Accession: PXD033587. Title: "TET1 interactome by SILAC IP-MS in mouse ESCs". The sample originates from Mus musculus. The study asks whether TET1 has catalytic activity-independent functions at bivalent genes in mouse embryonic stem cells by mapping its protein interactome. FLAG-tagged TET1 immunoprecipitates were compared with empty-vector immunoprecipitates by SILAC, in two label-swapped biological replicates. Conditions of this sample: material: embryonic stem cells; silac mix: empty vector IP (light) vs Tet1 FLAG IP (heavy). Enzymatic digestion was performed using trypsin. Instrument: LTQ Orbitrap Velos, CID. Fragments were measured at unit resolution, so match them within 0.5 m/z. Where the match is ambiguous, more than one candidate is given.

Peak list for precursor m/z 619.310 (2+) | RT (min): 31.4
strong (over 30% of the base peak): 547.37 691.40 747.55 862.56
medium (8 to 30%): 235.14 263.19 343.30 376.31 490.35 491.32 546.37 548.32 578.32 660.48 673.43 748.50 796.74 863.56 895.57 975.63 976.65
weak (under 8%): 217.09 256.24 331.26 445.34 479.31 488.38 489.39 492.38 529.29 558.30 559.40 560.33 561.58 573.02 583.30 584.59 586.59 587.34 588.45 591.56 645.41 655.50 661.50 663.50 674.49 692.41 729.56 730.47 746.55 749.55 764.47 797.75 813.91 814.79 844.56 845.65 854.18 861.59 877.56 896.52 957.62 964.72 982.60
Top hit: DFLDSLGFSAR(+10) [secure, 99%]
Elemental formula: C49[13C]6H82N10[15N]4O18; Theoretical neutral mass: 1236.6014 Da; Bonds covered: 8 of 10; Species: Mus musculus; Measured neutral mass: 1236.605 Da; Residues the ladder does not order: D1-F2, A10-R11
Fragment assignments: a(2)+ (235.14), y(2)+ (256.24), b(2)+ (263.19), y(3)+ (343.30), b(3)+ (376.31), y(9)++ (488.38), y(4)+ (490.35), b(4)+ (491.32), b(4)+ isotope (492.38), y(5)-H2O+ (529.29), y(5)+ (547.37), y(5)+ isotope (548.32), b(5)-H2O+ (560.33), b(5)+ (578.32), y(6)+ (660.48), y(6)+ isotope (661.50), b(6)-H2O+ (673.43), b(6)-H2O+ isotope (674.49), b(6)+ (691.40), b(6)+ isotope (692.41), y(7)-H2O+ (729.56), y(7)+ (747.55), b(7)+ (748.50), b(7)+ isotope (749.55), y(8)-H2O+ (844.56), y(8)-H2O+ isotope (845.65), y(8)+ (862.56), y(8)+ isotope (863.56), b(8)-H2O+ (877.56), b(8)+ (895.57), b(8)+ isotope (896.52), y(9)-H2O+ (957.62), y(9)+ (975.63), y(9)+ isotope (976.65), b(9)+ (982.60)